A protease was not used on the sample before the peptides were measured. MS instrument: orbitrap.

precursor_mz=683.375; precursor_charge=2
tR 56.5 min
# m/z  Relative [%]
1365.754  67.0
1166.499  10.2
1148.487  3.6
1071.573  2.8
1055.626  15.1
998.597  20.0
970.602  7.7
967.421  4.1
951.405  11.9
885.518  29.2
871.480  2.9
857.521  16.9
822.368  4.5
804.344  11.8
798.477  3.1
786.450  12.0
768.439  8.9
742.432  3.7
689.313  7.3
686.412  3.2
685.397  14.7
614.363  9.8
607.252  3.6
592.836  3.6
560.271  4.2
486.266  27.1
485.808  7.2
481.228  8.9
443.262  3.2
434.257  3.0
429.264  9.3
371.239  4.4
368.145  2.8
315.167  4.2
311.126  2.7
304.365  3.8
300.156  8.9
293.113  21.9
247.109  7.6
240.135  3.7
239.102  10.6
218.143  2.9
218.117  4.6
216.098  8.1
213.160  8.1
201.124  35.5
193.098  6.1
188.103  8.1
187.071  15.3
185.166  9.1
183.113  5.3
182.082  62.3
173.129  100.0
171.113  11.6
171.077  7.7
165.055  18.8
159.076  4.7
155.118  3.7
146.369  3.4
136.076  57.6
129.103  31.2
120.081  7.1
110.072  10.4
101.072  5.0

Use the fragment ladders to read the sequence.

Precursor m/z = 683.375, charge = 2+, neutral mass = 1364.735 Da.

Series: y; read from: C-terminus; start: water plus a proton (19.018):
y1 182.082: +163.064 = Y
y2 311.126: +129.044 = E
y3 368.145: +57.019 = G
y4 481.228: +113.083 = L/I
From the end of the y ladder to the whole peptide (MH+): 884.51 = a gap that this step does not resolve

b ladder (N-terminus first), start = proton (1.007):
b ion 371.239: +370.232 = a gap that this step does not resolve
b ion 486.266: +115.027 = D
b ion 614.363: +128.097 = K
b ion 685.397: +71.034 = A
b ion 786.450: +101.053 = T
b ion 885.518: +99.068 = V
b ion 998.597: +113.079 = L/I
b ion 1055.626: +57.029 = G
Final b -> MH+ less water: 292.11 = tentatively E + Y, order unknown

Sequence with mass gaps: <370.232>DKATVLGEY. L is written for L/I.

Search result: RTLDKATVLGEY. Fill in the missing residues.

Gap 370.232 -> RTL (370.233)
The whole peptide comes to 1364.730 Da, against 1364.735 measured.

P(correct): 0.99
Labelled peaks:
182.082: y1
136.076: imm Y
885.518: b8
486.266: b4
293.113: y2-H2O
998.597: b9
857.521: a8
1055.626: b10
685.397: b6
786.450: b7
614.363: b5
300.156: int(LGE)
768.439: b7-H2O
481.228: y4
970.602: a9
371.239: b3
592.836: b11 2+
443.262: b8 2+
434.257: b8-H2O 2+
368.145: y3
311.126: y2
Probably co-isolated: TVNTFDEKSYY/2 at m/z 683.81, with b2 201.124, b3 315.167, y4 560.271, y5 689.313, y6 804.344, y7 951.405, y9 1166.499